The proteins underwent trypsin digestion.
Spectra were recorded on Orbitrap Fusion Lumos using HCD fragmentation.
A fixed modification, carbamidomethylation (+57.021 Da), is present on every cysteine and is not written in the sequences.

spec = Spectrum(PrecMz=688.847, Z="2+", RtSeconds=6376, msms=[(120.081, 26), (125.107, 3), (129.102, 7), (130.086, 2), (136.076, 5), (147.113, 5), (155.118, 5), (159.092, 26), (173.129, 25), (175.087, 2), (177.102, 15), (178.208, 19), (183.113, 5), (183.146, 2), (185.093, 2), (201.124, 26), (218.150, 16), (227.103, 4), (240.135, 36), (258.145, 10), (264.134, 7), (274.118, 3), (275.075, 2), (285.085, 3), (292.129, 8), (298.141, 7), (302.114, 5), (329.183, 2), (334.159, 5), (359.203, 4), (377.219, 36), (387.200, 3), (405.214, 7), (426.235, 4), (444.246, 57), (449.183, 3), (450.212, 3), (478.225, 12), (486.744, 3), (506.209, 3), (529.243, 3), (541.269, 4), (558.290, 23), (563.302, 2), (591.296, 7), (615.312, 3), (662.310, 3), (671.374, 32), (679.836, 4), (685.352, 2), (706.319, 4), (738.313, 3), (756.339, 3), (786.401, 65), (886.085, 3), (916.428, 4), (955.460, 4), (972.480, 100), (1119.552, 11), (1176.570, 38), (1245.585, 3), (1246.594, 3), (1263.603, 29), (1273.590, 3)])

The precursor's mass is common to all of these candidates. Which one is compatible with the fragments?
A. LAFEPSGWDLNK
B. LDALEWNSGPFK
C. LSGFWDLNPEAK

Candidate C, LSGFWDLNPEAK. Number of matched b and y ions: 3 for A, 2 for B and 16 for C.

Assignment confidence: 99%
Labelled peaks:
120.081 F immonium
129.102 y1-18
130.086 y1-17
147.113 y1
159.092 W immonium
173.129 a2
183.113 b2-18
201.124 b2
218.150 y2
227.103 PE internal
240.135 b3-18
258.145 b3
274.118 WD-28 internal
292.129 SGF internal
298.141 PEA internal
302.114 WD internal
329.183 y3-18
334.159 FW internal
377.219 a4
387.200 b4-18
405.214 b4
426.235 y4-18
444.246 y4
449.183 FWD internal
486.744 y8(2+)
529.243 WDLN internal
558.290 y5
563.302 a5
591.296 b5
671.374 y6
679.836 p-18(2+)
706.319 b6
786.401 y7
916.428 b8-17
955.460 y8-17
972.480 y8
1119.552 y9
1176.570 y10
1245.585 y11-18
1246.594 y11-18+i
1263.603 y11